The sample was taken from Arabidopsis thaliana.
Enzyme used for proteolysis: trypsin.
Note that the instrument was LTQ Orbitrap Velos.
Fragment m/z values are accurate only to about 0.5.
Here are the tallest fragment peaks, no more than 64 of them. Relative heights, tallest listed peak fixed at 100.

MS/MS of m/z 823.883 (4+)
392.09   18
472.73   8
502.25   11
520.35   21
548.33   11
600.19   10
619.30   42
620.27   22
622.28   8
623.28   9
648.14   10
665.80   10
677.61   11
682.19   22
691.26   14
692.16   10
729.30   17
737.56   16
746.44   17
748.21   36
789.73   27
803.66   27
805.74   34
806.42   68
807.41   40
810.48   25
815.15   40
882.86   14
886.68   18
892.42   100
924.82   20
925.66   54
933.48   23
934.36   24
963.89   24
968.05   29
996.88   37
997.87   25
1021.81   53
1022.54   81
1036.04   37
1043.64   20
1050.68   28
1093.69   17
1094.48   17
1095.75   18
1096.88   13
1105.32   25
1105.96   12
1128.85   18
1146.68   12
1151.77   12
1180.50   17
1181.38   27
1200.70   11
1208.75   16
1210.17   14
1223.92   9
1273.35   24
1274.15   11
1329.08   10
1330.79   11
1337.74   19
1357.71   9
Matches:
* DIENQYET(fo)QITQIEHEVSSSGQEVQSSAK | 10%
* DIENQYETQITQIEHEVS(fo)SSGQEVQSSAK | 10%
* DIENQYETQIT(fo)QIEHEVSSSGQEVQSSAK | 10%
The doubt is over which residue is modified.
Precursor neutral mass: 3291.503 Da
Fragment matches for the first candidate: 892.42: b7, 1022.54: y27³⁺, 619.30: y6, 748.21: y7, 1273.35: b22²⁺, 933.48: y9, 620.27: y6 iso1, 520.35: y5, 1337.74: b23²⁺, 392.09: y4, 1093.69: b18²⁺, 1180.50: b20²⁺, 600.19: b5